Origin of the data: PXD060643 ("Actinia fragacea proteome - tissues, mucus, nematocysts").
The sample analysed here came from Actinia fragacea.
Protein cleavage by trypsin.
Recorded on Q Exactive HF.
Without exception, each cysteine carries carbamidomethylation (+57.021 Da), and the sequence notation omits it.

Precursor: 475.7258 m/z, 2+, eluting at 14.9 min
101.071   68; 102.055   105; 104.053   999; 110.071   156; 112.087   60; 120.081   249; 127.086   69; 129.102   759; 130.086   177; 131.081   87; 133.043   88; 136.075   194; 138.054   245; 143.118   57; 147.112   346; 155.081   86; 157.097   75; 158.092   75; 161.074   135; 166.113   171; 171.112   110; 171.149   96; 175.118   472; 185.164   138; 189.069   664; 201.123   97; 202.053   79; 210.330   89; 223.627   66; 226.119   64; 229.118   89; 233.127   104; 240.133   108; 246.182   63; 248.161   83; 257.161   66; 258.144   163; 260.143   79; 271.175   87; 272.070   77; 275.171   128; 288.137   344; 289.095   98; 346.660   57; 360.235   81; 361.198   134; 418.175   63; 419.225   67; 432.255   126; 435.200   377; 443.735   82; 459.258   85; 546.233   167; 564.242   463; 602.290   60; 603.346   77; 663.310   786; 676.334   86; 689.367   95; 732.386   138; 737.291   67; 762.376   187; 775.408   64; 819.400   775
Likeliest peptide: MGVVECQK
Conf.: confident, 99%
Modified residues: only the fixed ones; Chemical formula: C38H67N11O13S2; Monoisotopic mass: 949.4361 Da; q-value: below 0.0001; Source protein: Proliferation-associated protein 2G4-like (LOC116288113, A0A6P8HDR9); Precursor neutral mass: 949.437 Da; Residues the ladder does not order: none
What each peak is: 147.112 -> y1, 275.171 -> y2, 435.200 -> y3, 564.242 -> y4, 663.310 -> y5, 762.376 -> y6, 819.400 -> y7, 189.069 -> b2, 288.137 -> b3, 129.102 -> y1-H2O, 130.086 -> y1-NH3, 257.161 -> y2-H2O, 258.144 -> y2-NH3, 418.175 -> y3-NH3, 546.233 -> y4-H2O, 161.074 -> a2, 260.143 -> a3, 157.097 -> internal GV, 201.123 -> internal VE-CO, 229.118 -> internal VE, 289.095 -> internal CQ, 101.071 -> imm. Q, 102.055 -> imm. E, 104.053 -> imm. M, 133.043 -> imm. C(cam)